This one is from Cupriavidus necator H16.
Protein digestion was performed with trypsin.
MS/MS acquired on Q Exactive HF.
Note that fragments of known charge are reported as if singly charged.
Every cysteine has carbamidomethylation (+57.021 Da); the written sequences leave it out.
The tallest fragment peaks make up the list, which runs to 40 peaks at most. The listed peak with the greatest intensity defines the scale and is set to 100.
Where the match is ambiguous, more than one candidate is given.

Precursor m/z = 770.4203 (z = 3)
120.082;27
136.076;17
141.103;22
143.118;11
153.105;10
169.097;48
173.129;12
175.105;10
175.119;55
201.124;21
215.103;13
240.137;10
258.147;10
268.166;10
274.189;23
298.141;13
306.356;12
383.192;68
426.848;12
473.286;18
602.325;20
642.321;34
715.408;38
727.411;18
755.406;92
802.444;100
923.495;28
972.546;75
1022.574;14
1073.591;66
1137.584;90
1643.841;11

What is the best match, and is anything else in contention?
RVEQELPAVDVTGISLEQAVR [99%]

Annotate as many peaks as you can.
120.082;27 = unknown
136.076;17 = unknown
141.103;22 = int. PA-CO
143.118;11 = unknown
153.105;10 = unknown
169.097;48 = int. PA
173.129;12 = int. VT-CO
175.105;10 = unknown
175.119;55 = y1+
201.124;21 = int. VT
215.103;13 = int. VD
240.137;10 = unknown
258.147;10 = int. VTG
268.166;10 = int. PAV
274.189;23 = y2+
298.141;13 = unknown
306.356;12 = unknown
383.192;68 = int. PAVD
426.848;12 = unknown
473.286;18 = y4+
602.325;20 = y5+
642.321;34 = b5+
715.408;38 = y6+
727.411;18 = a6+
755.406;92 = b6+
802.444;100 = y7+
923.495;28 = b8+
972.546;75 = y9+
1022.574;14 = b9+
1073.591;66 = y10+
1137.584;90 = b10+
1643.841;11 = unknown